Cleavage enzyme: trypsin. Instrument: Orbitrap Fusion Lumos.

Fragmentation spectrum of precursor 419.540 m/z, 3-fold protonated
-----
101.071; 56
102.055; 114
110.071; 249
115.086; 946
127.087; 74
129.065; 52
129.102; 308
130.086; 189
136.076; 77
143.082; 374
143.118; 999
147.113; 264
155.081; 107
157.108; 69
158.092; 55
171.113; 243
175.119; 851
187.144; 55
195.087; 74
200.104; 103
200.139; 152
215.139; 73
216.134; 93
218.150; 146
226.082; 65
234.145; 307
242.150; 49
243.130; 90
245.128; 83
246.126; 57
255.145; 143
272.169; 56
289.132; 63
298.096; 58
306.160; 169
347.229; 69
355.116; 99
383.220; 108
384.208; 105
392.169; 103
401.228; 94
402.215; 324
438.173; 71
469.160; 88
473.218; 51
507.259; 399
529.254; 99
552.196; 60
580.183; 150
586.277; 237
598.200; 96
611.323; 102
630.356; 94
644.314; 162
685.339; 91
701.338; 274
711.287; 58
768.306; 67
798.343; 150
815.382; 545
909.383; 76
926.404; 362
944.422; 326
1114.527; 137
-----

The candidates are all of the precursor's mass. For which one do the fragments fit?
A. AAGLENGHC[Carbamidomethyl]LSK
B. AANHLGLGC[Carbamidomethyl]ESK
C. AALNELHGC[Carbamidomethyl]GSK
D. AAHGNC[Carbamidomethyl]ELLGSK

Selected: A, AAGLENGHC[Carbamidomethyl]LSK.

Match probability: 99%
Fragment annotation: [(143.12, "internal GL-CO"), (115.09, "a2"), (815.38, "y7"), (507.26, "y4"), (143.08, "b2"), (926.40, "y8-H2O"), (944.42, "y8"), (129.10, "y1-H2O"), (234.15, "y2"), (701.34, "y6"), (147.11, "y1"), (110.07, "immonium H"), (171.11, "internal GL"), (130.09, "y1-NH3"), (644.31, "y5"), (1114.53, "y10"), (102.06, "immonium E"), (200.10, "b3"), (529.25, "y9^2"), (355.12, "internal GHC[Carbamidomethyl]"), (216.13, "y2-H2O"), (469.16, "internal NGHC[Carbamidomethyl]"), (245.13, "y4-H2O^2"), (195.09, "internal GH"), (438.17, "internal ENGH"), (347.23, "y3"), (298.10, "internal HC[Carbamidomethyl]"), (101.07, "internal AG-CO"), (129.07, "internal AG"), (242.15, "internal AGL")]